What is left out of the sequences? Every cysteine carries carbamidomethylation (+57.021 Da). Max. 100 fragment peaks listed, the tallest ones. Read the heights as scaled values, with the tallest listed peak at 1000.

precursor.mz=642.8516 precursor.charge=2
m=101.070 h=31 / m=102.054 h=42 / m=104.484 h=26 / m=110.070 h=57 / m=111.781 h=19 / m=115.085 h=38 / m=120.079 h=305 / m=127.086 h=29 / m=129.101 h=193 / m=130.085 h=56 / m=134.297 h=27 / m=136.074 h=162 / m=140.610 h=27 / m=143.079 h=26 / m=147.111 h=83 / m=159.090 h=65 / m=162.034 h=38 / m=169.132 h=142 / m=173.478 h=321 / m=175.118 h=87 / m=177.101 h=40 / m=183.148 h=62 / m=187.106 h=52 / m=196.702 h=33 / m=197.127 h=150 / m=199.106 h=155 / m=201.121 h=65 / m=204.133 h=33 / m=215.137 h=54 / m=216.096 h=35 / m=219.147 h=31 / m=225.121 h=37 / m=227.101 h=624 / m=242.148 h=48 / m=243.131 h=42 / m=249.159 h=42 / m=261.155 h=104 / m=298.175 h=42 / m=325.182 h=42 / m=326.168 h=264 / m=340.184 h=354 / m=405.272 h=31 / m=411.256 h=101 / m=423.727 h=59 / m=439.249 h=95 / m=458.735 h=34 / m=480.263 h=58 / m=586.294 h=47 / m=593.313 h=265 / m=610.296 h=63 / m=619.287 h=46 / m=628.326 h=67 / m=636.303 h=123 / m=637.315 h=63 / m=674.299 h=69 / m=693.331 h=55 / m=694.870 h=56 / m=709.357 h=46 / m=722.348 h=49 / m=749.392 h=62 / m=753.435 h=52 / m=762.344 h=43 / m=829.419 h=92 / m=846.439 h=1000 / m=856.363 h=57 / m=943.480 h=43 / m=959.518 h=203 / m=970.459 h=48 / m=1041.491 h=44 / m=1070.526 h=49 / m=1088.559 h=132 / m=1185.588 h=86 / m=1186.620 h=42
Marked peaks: 147.111: y1+ +K; 261.155: y2+ +N; 636.303: y5+ +NNF; 749.392: y6+ +I; 846.439: y7+ +P; 423.727: y7++; 959.518: y8+ +L; 480.263: y8++; 1088.559: y9+ +E; 593.313: y10++ +P; 197.127: b2+ +VP; 326.168: b3+ +E; 439.249: b4+ +L; 129.101: y1-H2O+; 130.085: y1-NH3+; 619.287: y5-NH3+; 829.419: y7-NH3+; 169.132: a2+; 298.175: a3+; 411.256: a4+; 199.106: PE-CO internal; 215.137: EL-CO internal; 225.121: EL-H2O internal; 227.101: PE internal; 243.131: EL internal; 325.182: PIN internal; 340.184: PEL internal; 586.294: PINNF internal; 102.054: E immonium; 120.079: F immonium
Leading candidate: VPELPINNFNK (prob. 0.99)
Mods: none; Error: +1.0 ppm; Matched intensity: 68%; Bonds covered: 8 of 10; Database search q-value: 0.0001; Stretches of unproven order: N7-F9

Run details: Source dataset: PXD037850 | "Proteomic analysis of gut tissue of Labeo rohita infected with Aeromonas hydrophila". Organism(s): Labeo rohita. Conditions of this sample: material: intestine tissue; treatment: vehicle (PBS injection); time: 48 hours post infection. Enzymatic digestion was performed using trypsin. For these measurements the instrument was Orbitrap Fusion and fragmentation was done by HCD.